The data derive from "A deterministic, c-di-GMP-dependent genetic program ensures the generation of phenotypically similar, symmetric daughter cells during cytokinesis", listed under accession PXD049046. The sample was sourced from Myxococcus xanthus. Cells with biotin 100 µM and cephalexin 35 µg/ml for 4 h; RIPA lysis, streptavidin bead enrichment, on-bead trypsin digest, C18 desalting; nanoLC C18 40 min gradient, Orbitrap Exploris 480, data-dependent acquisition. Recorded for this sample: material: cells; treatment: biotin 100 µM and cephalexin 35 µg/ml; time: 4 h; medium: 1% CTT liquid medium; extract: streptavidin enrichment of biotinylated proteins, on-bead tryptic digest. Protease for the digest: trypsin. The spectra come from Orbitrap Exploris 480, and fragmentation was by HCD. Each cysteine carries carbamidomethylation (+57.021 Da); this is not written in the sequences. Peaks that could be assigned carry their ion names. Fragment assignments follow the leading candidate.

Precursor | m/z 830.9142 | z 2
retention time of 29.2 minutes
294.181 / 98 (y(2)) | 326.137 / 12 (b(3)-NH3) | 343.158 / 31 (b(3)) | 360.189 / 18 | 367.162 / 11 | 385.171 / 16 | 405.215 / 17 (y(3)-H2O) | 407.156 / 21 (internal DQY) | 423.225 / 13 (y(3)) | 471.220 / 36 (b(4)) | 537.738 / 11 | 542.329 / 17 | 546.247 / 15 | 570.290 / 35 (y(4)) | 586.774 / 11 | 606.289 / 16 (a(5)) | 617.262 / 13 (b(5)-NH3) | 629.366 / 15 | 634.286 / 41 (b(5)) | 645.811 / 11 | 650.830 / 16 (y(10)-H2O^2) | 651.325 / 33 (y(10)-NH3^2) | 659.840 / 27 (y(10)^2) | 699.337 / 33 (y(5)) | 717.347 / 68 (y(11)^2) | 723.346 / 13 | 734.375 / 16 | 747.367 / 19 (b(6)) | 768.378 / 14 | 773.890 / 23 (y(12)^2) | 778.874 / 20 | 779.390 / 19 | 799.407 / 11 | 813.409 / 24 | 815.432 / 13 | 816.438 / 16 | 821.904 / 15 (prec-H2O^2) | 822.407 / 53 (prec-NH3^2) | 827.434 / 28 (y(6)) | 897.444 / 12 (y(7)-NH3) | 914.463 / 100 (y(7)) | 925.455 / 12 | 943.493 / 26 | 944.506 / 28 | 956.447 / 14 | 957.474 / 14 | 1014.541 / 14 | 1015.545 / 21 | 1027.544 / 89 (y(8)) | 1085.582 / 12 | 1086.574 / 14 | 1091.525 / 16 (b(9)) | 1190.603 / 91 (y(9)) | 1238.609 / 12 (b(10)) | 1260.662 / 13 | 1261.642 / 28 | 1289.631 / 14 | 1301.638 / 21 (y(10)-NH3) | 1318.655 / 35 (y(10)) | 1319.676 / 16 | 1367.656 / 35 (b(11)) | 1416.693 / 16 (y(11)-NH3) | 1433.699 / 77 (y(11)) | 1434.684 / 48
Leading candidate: NLDQYISKEFEFK
Chance of being right: 99%
PTMs: none | Theoretical neutral mass: 1659.8144 Da | Precursor mass error: -0.4 ppm | Matched intensity: 68% | Bond coverage: 11 of 12 | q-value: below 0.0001 | Protein's organism: Myxococcus xanthus | Measured neutral mass: 1659.814 Da